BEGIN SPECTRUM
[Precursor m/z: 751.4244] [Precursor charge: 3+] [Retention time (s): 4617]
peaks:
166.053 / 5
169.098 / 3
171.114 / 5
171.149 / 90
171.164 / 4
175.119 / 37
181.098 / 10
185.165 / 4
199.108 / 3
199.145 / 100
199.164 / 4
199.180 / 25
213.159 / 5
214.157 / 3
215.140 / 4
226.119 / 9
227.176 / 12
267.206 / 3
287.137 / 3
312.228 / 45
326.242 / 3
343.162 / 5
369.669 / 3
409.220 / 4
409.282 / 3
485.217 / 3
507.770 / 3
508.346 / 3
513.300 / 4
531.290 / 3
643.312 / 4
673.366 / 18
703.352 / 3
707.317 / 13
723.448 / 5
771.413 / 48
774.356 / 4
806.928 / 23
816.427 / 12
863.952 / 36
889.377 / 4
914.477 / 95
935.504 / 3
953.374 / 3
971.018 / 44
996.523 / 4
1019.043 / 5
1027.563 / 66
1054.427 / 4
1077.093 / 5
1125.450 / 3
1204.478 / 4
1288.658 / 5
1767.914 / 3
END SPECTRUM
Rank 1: VVLLTNAPRPQQYVAAQLDR
ID confidence: 99%
Modified residues: none; Monoisotopic mass: 2251.2437 Da; Error: +3.4 ppm; Bonds covered: 12 of 19; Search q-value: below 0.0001; From protein: HAD-superfamily subfamily IIA hydrolase like protein (Pden_3660, A1B883); Organism: Paracoccus denitrificans; Observed mass: 2251.251 Da
Explained peaks: b2 199.15 | y16++ 914.48 | a2 171.15 | y18++ 1027.56 | y13++ 771.41 | b3 312.23 | y17++ 971.02 | y1 175.12 | y15++ 863.95 | internal LL-CO 199.18 | y14++ 806.93 | y6 673.37 | internal LL 227.18 | internal PQ 226.12 | y19++ 1077.09 | y18-NH3++ 1019.04 | internal VL 213.16 | y11 1288.66 | internal VA 171.11 | internal VL-CO 185.17 | internal LT 215.14 | internal TNA 287.14 | internal AP 169.10 | y8 935.50 | y4 531.29 | internal VLL 326.24 | b5-H2O 508.35

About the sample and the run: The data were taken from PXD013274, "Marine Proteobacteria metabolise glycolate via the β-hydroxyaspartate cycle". The sample analysed here came from Paracoccus denitrificans PD1222. Recorded for this sample: strain: PD1222; material: cells; time: mid-exponential phase; extract: SDS lysate, tryptic peptides (SP3). Peptides were generated by digestion with trypsin. Analysis was carried out on Q Exactive.